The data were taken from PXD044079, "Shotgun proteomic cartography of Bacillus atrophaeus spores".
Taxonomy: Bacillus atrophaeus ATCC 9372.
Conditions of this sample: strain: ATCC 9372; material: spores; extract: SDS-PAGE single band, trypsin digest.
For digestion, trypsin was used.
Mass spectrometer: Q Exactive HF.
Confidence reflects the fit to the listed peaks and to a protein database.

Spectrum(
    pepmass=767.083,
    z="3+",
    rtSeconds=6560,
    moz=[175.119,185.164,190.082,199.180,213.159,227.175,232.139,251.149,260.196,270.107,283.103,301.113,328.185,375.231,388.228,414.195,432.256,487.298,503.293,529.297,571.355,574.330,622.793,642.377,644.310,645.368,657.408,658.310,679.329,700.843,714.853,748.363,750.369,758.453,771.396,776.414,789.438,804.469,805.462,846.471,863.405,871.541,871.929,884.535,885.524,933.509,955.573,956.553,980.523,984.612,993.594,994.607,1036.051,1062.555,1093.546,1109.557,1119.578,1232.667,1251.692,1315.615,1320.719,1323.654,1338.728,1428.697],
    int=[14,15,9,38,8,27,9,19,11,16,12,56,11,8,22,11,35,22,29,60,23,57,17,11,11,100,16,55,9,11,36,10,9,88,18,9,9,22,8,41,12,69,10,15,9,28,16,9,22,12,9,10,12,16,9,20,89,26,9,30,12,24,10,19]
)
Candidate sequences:
1. LHKLETEDYDAIILAAAGLSR: 0.99
PTMs: none | Theoretical neutral mass: 2298.2220 Da | Intensity explained: 45% | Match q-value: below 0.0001 | Protein match: Porphobilinogen deaminase (hemC, A0ABM5LZL0) | Organism: Bacillus atrophaeus | Observed mass: 2298.227 Da
Interpreted peaks: 175.119: y1, 199.180: int II-CO, 227.175: int II, 251.149: b2, 375.231: y3, 432.256: y4, 503.293: y5, 574.330: y6, 622.793: b10^2+, 645.368: y7, 658.310: b11^2+, 714.853: b12^2+, 758.453: y8, 771.396: b13^2+, 871.541: y9, 984.612: y10, 1315.615: b11, 1428.697: b12